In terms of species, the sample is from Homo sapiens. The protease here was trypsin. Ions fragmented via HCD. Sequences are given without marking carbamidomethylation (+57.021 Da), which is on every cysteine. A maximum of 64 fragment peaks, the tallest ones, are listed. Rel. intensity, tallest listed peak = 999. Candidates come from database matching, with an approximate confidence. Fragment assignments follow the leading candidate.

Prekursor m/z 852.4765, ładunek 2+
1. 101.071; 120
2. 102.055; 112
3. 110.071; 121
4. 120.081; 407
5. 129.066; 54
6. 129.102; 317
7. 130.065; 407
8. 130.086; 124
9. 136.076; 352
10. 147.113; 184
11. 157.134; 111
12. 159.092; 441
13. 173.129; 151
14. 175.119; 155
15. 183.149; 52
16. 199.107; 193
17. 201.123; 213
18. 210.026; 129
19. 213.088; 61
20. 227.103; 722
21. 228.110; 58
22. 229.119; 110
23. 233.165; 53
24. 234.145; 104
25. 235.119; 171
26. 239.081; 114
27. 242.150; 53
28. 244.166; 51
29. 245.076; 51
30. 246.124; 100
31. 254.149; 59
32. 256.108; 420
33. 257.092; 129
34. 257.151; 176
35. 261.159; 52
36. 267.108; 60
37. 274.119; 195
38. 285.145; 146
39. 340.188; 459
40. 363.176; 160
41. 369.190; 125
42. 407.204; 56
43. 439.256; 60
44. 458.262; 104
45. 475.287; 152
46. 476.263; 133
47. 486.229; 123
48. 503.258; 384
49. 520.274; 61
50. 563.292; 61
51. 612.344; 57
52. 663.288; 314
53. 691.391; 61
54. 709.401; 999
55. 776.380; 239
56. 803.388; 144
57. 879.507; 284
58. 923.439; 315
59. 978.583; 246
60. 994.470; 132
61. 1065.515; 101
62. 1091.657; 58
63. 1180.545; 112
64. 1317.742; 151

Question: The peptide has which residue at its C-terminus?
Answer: The residue is lysine (K).

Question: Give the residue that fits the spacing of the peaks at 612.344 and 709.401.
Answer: Spacing 97.057 -> proline (P), residue mass 97.053.

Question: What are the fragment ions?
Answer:
m/z 147.11: y1 +K
m/z 234.15: y2 +S
m/z 475.29: y4 +QL
m/z 612.34: y5 +H
m/z 709.40: y6 +P
m/z 879.51: y8 +GI
m/z 978.58: y9 +V
m/z 1091.66: y10 +I
m/z 1317.74: y12 +PE
m/z 274.12: b2 +WS
m/z 129.10: y1-H2O
m/z 130.09: y1-NH3
m/z 458.26: y4-NH3
m/z 691.39: y6-H2O
m/z 256.11: b2-H2O
m/z 369.19: b3-H2O
m/z 246.12: a2
m/z 340.19: internal-LPE
m/z 363.18: internal-PHQ
m/z 439.26: internal-PEIV
m/z 476.26: internal-IPHQ
m/z 563.29: internal-PHQLS
m/z 101.07: Imm-Q
m/z 102.06: Imm-E
m/z 110.07: Imm-H
m/z 159.09: Imm-W

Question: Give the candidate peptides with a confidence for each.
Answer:
  WSLPEIVGIPHQLSK | very high

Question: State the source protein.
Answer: Leucine-rich repeat-containing protein 37B (LRRC37B, Q96QE4), residues 200 to 214.

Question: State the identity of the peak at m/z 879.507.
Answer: The signal at m/z 879.507 is annotated y8: the last 8 residues (GIPHQLSK), charge 1+.

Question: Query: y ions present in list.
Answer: y1, y2, y4, y5, y6, y8, y9, y10 and y12.

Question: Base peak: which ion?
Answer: The ion observed at m/z 709.401 is y6. It represents the last 6 residues (PHQLSK), charge 1+.